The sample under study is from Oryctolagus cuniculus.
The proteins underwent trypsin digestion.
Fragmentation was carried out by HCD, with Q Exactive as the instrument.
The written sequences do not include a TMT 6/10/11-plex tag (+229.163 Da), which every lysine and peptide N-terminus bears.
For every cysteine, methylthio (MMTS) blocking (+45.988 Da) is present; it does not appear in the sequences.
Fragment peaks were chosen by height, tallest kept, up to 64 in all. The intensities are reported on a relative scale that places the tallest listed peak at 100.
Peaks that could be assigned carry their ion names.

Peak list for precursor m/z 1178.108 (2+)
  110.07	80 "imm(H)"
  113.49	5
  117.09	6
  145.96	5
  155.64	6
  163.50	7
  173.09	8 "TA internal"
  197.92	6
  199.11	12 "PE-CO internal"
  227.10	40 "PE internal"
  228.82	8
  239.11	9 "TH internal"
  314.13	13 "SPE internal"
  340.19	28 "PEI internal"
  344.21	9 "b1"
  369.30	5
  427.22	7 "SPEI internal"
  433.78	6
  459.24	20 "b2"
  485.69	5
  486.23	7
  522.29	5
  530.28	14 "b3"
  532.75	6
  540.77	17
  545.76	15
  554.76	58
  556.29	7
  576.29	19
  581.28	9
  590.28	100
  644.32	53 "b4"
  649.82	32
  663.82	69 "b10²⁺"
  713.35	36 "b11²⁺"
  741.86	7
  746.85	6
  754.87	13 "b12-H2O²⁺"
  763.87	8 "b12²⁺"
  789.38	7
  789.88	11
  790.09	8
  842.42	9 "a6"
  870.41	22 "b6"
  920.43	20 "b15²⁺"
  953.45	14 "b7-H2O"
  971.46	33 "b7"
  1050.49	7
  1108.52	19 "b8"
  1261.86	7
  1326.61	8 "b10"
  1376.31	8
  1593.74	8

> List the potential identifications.
NDANPETHAFVTSPEIVTAL [almost certain, 99%]

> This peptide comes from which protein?
Aconitate hydratase, mitochondrial (ACO2, G1TUX2), residues 498 to 517.

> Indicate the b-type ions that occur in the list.
b1, b2, b3, b4, b6, b7, b8, b10, b11, b12 and b15.

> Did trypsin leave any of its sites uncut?
No missed sites.